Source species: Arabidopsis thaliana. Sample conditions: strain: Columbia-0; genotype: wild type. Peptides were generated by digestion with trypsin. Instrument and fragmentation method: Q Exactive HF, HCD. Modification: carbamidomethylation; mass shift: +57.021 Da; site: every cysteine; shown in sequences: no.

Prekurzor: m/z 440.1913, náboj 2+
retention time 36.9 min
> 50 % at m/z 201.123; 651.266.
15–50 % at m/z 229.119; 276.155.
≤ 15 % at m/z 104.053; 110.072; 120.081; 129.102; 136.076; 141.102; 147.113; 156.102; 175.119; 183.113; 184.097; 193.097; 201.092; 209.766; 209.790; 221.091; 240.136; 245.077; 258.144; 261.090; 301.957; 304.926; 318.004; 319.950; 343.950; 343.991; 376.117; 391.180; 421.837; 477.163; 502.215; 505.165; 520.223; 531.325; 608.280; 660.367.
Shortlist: {"DLMEDEK": "firm, 99%"}
Modifications: none
Theoretical neutral mass: 878.3691 Da
Error: -1.3 ppm
Measured neutral mass: 878.368 Da
Order not fixed by the main ion series: D1-L2
Fragment matches:
mz,ion
147.113,y1
276.155,y2
391.180,y3
520.223,y4
651.266,y5
229.119,b2
129.102,y1-H2O
258.144,y2-H2O
502.215,y4-H2O
201.123,a2
245.077,int(ED)
261.090,int(ME)
376.117,int(MED)
104.053,immonium M